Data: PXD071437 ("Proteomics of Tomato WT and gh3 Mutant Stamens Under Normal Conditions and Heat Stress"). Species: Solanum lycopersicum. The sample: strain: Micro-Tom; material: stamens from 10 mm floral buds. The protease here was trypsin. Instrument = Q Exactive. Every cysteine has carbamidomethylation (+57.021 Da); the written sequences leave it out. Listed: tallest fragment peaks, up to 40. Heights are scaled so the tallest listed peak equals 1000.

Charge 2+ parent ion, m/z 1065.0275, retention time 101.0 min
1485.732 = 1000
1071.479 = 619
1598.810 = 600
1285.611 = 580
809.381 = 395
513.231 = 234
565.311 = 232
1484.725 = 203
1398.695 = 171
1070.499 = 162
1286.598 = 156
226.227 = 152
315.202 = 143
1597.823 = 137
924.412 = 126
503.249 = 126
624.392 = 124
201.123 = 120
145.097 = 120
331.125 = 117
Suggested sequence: GGTDSIISLTLFDEN[+0.9840]GYGIR (0.90)
Elemental formula: C93H145N23O34
Monoisotopic mass: 2128.0324 Da
Share of listed intensity explained: 76%
Protein match: PLAT domain-containing protein (LOC101262805, A0A3Q7G505)
Species: Solanum lycopersicum
Neutral mass: 2128.040 Da
Residues the ladder does not order: G1-D4, S5-I6, T10-L11, E14-N15, G16-R20
Peaks accounted for: 201.12 -> int. SI, 331.13 -> b4, 513.23 -> b6-H2O, 565.31 -> y5, 809.38 -> y7, 924.41 -> y8, 1071.48 -> y9, 1285.61 -> y11, 1398.70 -> y12, 1485.73 -> y13, 1598.81 -> y14